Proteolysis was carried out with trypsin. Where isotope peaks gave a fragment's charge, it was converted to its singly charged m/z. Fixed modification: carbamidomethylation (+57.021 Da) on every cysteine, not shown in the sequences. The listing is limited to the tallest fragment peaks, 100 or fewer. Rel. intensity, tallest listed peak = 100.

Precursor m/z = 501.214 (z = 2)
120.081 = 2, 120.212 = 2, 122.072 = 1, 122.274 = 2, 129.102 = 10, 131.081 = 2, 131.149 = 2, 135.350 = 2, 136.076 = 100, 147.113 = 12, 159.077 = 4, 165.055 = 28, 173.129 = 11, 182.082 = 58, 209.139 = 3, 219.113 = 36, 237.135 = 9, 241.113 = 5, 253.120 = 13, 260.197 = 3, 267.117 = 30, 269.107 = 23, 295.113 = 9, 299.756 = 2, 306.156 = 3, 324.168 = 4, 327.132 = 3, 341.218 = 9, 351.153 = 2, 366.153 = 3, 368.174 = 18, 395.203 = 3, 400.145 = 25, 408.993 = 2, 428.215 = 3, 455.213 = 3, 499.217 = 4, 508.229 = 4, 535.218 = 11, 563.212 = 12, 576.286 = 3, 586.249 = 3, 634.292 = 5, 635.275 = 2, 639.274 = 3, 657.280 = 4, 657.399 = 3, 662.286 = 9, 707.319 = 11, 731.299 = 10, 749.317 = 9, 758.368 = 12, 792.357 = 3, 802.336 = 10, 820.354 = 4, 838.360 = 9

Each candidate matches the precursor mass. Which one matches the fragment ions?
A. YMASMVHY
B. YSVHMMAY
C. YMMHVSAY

C. Ion matches (b and y): 6 for A, 5 for B and 10 for C.

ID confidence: 99%
Marked peaks:
Y immonium 136.076
y1 182.082
a2 267.117
int MH 269.107
y2 253.120
b4 563.212
y6 707.319
a4 535.218
b6-H2O 731.299
b7-H2O 802.336
int HV 237.135
b6 749.317
y7 838.360
b2 295.113
b5 662.286
int MH-CO 241.113
a5 634.292
b7 820.354
int MMHV 499.217
int SA 159.077
int HVS 324.168
int MHVS 455.213
b6-H2O²⁺ 366.153
y5 576.286
int HV-CO 209.139
a7 792.357
int HVS-H2O 306.156
int SA-CO 131.081